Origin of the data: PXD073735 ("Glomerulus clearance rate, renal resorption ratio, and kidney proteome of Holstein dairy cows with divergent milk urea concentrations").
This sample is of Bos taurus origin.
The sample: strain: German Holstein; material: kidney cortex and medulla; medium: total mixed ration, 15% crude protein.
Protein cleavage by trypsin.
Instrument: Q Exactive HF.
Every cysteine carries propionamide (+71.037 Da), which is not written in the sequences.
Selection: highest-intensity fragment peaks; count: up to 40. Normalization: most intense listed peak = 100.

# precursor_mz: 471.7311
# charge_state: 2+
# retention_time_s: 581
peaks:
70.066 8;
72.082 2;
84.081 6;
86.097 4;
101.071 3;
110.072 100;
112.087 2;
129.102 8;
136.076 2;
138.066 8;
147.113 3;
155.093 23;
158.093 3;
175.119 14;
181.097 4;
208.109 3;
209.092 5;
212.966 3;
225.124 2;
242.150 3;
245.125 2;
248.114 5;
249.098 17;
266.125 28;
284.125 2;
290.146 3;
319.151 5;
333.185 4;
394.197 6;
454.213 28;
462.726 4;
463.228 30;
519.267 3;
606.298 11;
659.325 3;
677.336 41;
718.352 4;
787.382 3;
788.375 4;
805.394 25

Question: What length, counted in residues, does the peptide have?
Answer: 8 residues in total.

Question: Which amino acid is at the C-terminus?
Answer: Arginine (R).

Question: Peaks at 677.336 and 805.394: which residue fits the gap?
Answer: The gap is 128.058, which matches glutamine (Q), residue mass 128.059.

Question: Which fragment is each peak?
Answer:
- y1 +R, 175.12
- y3 +AS, 333.19
- y4 +W, 519.27
- y5 +S, 606.30
- y6 +A, 677.34
- y7 +Q, 805.39
- b2 +HQ, 266.13
- y1-NH3, 158.09
- y2-NH3, 245.13
- y6-H2O, 659.33
- y7-H2O, 787.38
- y7-NH3, 788.38
- y7-H2O^2, 394.20
- b2-H2O, 248.11
- b2-NH3, 249.10
- b3-H2O, 319.15
- precursor-H2O^2, 462.73
- immonium Q, 101.07
- immonium H, 110.07
- immonium R-NH3, 112.09

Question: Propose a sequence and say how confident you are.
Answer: {"HQASWASR": "firm, 99%"}

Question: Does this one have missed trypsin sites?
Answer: It has none.